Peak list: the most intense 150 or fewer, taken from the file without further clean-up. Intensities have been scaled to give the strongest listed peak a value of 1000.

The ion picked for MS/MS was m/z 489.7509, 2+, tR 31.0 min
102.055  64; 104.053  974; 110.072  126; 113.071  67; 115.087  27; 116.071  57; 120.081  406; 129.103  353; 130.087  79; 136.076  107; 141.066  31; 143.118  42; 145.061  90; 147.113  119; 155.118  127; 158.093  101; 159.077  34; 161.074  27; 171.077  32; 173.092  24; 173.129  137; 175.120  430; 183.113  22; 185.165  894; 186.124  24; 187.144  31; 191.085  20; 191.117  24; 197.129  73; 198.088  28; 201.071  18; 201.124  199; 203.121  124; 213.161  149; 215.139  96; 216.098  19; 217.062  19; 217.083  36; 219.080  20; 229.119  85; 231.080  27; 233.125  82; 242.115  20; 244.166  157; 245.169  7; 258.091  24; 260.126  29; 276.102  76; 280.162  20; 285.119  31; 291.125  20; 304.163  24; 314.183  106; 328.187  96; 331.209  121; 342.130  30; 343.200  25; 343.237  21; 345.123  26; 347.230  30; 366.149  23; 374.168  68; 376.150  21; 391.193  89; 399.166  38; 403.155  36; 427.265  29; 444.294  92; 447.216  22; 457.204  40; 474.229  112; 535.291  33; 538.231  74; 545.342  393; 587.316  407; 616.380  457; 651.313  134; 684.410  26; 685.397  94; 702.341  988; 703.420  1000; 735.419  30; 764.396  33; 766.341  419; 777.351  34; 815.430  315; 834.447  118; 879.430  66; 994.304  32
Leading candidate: VLDLM(ox)SER
Reliability: very strong
Chemical formula: C40H71N11O15S | Explained intensity: 47% | Stretches of unproven order: none
What each peak is: 102.06 = E immonium; 104.05 = M immonium; 158.09 = y1-NH3; 175.12 = y1; 185.17 = a2; 213.16 = b2; 304.16 = y2; 328.19 = b3; 374.17 = y3-NH3; 391.19 = y3; 474.23 = y4-CH4SO; 538.23 = y4; 587.32 = y5-CH4SO; 651.31 = y5; 702.34 = y6-CH4SO; 766.34 = y6; 815.43 = y7-CH4SO; 879.43 = y7

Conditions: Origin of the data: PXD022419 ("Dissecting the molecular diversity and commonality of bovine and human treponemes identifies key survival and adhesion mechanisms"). Experimental condition: organism: Treponema pedis; material: cell pellet. Protein digestion was performed with trypsin. Mass spectrometer used: Q Exactive.